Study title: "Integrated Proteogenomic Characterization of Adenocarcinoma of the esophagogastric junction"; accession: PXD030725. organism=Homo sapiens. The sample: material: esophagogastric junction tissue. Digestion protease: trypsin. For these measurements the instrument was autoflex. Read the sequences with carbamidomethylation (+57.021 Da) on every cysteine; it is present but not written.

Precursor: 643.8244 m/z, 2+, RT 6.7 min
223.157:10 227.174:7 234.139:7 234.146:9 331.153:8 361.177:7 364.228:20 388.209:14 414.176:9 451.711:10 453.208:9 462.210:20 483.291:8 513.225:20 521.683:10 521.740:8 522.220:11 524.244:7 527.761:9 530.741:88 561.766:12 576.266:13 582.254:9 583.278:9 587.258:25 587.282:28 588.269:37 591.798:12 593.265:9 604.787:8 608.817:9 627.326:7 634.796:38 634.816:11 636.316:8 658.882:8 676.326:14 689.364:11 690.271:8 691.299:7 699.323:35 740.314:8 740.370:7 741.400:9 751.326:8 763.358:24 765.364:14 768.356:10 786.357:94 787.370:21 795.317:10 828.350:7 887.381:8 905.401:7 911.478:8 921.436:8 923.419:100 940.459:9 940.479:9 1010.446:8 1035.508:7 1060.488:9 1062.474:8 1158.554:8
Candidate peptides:
#1 ILHHSTSYNSK 99%
Modified residues: none
Share of listed intensity explained: 53%
Bond coverage: 7 of 10
Precursor neutral mass: 1285.634 Da
Termini: one end was not made by the enzyme
Ion assignments:
| m/z | ion |
|---|---|
| 227.174 | b2 |
| 234.146 | y2 |
| 331.153 | y3-NH3 |
| 364.228 | b3 |
| 388.209 | internal LHH |
| 453.208 | y8-H2O^2 |
| 462.210 | y8^2 |
| 483.291 | b4-H2O |
| 521.740 | y9-H2O^2 |
| 522.220 | y9-NH3^2 |
| 530.741 | y9^2 |
| 561.766 | b10-H2O^2 |
| 587.282 | y10^2 |
| 634.816 | parent-H2O^2 |
| 689.364 | b6 |
| 699.323 | y6 |
| 768.356 | y7-H2O |
| 786.357 | y7 |
| 905.401 | y8-H2O |
| 921.436 | b8-H2O |
| 923.419 | y8 |
| 1035.508 | b9-H2O |
| 1060.488 | y9 |